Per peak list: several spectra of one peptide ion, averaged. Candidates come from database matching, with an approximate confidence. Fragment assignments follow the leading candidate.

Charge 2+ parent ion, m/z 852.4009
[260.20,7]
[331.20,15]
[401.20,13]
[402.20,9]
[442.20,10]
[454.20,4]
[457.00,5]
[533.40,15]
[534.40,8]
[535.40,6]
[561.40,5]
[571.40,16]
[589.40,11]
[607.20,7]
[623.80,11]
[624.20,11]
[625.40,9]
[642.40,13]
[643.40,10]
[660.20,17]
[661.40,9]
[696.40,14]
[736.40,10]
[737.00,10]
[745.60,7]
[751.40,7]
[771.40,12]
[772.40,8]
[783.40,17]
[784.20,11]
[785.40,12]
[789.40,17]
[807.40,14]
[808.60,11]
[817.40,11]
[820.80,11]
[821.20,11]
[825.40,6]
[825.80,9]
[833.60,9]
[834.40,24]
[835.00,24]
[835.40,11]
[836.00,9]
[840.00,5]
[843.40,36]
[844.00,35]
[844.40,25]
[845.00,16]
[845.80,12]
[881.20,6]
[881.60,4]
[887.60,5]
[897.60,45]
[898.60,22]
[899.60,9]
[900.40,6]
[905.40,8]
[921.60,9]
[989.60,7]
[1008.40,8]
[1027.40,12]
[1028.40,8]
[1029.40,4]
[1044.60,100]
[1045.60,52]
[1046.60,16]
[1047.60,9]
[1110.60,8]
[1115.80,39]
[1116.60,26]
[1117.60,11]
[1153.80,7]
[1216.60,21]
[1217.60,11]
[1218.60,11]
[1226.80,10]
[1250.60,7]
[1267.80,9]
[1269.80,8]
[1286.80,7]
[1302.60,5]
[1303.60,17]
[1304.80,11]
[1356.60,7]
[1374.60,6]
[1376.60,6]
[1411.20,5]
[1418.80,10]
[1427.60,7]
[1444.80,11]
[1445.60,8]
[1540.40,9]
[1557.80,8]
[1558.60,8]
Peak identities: [(260.20, "y2 +LK"), (331.20, "y3 +A"), (533.40, "y5 +MA"), (696.40, "y6 +Y"), (783.40, "y7 +S"), (897.60, "y8 +N"), (1044.60, "y9 +F"), (1115.80, "y10 +A"), (1216.60, "y11 +T"), (1303.60, "y12 +S"), (1418.80, "y13 +D"), (745.60, "y14(2+) +A"), (401.20, "b4"), (589.40, "b6 +ST"), (660.20, "b7 +A"), (807.40, "b8 +F"), (921.60, "b9 +N"), (1008.40, "b10 +S"), (1302.60, "b12 +YM"), (1444.80, "b14 +AA"), (1557.80, "b15 +L"), (571.40, "b6-H2O"), (642.40, "b7-H2O"), (789.40, "b8-H2O"), (1356.60, "b13-NH3"), (1427.60, "b14-NH3"), (561.40, "a6"), (843.40, "precursor-H2O(2+)"), (898.60, "y8 M+1"), (1045.60, "y9 M+1"), (1217.60, "y11 M+1")]
Best match: VDADSTAFNSYMAALK
How sure: very strong
Formula: C74H114N18O26S
Theoretical neutral mass: 1702.7872 Da
Bonds covered: 14 of 15
Stretches of unproven order: V1-D2

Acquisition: The sample originates from Danio rerio. MS/MS fragmentation: CID. Fragments were measured at unit resolution, so match them within 0.5 m/z.